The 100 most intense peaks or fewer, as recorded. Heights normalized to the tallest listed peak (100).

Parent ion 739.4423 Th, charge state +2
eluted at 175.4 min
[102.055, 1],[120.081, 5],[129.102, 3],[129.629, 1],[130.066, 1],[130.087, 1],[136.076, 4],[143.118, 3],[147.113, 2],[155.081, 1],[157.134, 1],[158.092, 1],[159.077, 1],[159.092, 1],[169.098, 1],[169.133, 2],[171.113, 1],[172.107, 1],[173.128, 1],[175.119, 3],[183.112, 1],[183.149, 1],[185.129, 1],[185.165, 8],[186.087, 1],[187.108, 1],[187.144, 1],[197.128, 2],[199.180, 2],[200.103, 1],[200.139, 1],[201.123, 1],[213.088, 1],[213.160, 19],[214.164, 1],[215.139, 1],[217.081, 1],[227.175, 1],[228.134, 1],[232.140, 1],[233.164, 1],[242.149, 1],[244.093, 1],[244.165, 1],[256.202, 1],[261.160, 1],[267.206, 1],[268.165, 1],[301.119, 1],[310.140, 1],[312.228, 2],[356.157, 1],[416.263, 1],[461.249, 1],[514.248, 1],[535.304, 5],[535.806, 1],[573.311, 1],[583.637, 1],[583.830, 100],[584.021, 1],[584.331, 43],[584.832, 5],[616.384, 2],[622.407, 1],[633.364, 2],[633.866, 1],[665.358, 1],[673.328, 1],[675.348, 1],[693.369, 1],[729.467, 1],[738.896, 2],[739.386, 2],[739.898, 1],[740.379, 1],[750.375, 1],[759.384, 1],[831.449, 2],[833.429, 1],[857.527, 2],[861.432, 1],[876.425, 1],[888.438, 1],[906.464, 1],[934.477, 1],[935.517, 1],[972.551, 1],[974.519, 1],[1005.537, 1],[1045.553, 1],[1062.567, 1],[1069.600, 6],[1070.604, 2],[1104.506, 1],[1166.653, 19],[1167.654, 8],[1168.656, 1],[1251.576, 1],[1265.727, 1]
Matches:
* VLVPPDQLSLAIGR, probability 99%
Monoisotopic mass: 1476.8664 Da | Mass error: +2.5 ppm | Explained intensity: 79% | Bond coverage: 10 of 13 | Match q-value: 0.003 | Measured neutral mass: 1476.870 Da
Peaks accounted for: 143.118 = internal IG-CO | 157.134 = internal LA-CO | 158.092 = y1-NH3 | 169.133 = internal VP-CO | 171.113 = internal IG | 173.128 = internal LS-CO | 175.119 = y1 | 183.112 = internal LS-H2O | 185.129 = internal LA | 185.165 = a2 | 197.128 = internal VP | 201.123 = internal LS | 213.088 = internal PD | 213.160 = b2 | 214.164 = b2 13C | 232.140 = y2 | 242.149 = internal QL | 244.093 = internal DQ | 310.140 = internal PPD | 312.228 = b3 | 416.263 = y4 | 535.304 = y10 2+ | 535.806 = y10 2+ 13C | 583.830 = y11 2+ | 584.331 = y11 2+ 13C | 584.832 = y11 2+ 13C2 | 616.384 = y6 | 633.364 = y12 2+ | 633.866 = y12 2+ 13C | 729.467 = y7 | 857.527 = y8 | 972.551 = y9 | 1069.600 = y10 | 1070.604 = y10 13C | 1166.653 = y11 | 1167.654 = y11 13C | 1168.656 = y11 13C2 | 1265.727 = y12

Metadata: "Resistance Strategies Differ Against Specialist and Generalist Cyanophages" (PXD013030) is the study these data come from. Proteins extracted in 2% SDC with sonication, reduced, alkylated and digested twice with trypsin, desalted on C18 tips; label-free reverse-phase nanoLC (180 min gradient) on a Q Exactive Plus, positive mode, top-10 HCD. The sample: organism: Synechococcus; treatment: cyanophage infection. Enzyme used for proteolysis: trypsin. Which fragmentation method? HCD.